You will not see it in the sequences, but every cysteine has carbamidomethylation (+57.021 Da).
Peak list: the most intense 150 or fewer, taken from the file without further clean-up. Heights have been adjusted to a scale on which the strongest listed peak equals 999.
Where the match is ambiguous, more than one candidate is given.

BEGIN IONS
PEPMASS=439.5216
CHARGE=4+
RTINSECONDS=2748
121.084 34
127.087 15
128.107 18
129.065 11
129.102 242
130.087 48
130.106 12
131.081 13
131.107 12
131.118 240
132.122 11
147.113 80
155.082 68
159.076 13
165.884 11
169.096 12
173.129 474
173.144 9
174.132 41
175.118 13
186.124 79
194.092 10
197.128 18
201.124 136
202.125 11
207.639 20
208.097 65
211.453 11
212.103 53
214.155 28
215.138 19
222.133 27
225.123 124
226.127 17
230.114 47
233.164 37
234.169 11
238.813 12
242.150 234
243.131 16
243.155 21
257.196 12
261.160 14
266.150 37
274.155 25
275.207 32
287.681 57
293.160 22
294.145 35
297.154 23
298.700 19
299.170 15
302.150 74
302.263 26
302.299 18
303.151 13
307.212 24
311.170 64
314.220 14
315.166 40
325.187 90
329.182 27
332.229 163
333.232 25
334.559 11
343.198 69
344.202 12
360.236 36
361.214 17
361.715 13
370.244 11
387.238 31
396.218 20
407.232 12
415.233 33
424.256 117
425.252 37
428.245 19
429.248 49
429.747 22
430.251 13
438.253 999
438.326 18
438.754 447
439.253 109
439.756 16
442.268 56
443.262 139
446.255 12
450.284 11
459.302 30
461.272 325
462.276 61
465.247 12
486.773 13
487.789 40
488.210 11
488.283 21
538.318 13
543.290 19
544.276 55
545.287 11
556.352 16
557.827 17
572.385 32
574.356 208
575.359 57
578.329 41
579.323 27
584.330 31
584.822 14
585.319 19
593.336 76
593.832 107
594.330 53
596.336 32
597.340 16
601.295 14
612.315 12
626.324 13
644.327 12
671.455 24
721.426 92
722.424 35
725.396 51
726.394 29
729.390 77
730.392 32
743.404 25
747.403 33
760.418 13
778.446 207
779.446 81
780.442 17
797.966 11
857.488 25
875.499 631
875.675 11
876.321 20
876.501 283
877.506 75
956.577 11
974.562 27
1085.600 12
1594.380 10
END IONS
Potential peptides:
1) KKVWVSAGDIVLVGKR [90%]
Modifications: none
Precursor error: +0.4 ppm
Share of listed intensity explained: 5%
Bonds covered: 9 of 15
Protein match: Eukaryotic translation initiation factor 4C (EIF1, D7FLZ6)
Residues: 67-82
Taxon: Ectocarpus siliculosus
Order not shown by the fragments: V3-V5, S6-A7, D9-I10, G14-K15
Assigned peaks: 129.10 -> b2^2 | 175.12 -> y1 | 257.20 -> b2 | 360.24 -> y3 | 450.28 -> y8^2 | 459.30 -> y4 | 557.83 -> y11^2 | 572.39 -> y5 | 671.46 -> y6 | 956.58 -> y9
Probably co-isolated: LQTVPGFIEGKK, 3+, precursor 439.59. Ions: 147.11 -> y1 | 242.15 -> b2 | 275.21 -> y2 | 332.23 -> y3 | 343.20 -> b3 | 461.27 -> y4 | 574.36 -> y5 | 596.34 -> b6 | 721.43 -> y6 | 743.40 -> b7 | 778.45 -> y7 | 875.50 -> y8 | 974.56 -> y9

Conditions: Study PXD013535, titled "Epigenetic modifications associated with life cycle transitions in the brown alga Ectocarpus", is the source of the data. The sample comes from Ectocarpus siliculosus. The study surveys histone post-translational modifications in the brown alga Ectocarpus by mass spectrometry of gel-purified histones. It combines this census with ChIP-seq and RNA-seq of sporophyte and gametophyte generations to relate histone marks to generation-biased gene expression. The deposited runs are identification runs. Conditions of this sample: strain: Ec32; material: histones from isolated nuclei; extract: acid-extracted histones, SDS-PAGE gel band, protease digest. Proteolytic enzyme: trypsin. Recorded with HCD fragmentation (instrument: Q Exactive HF-X).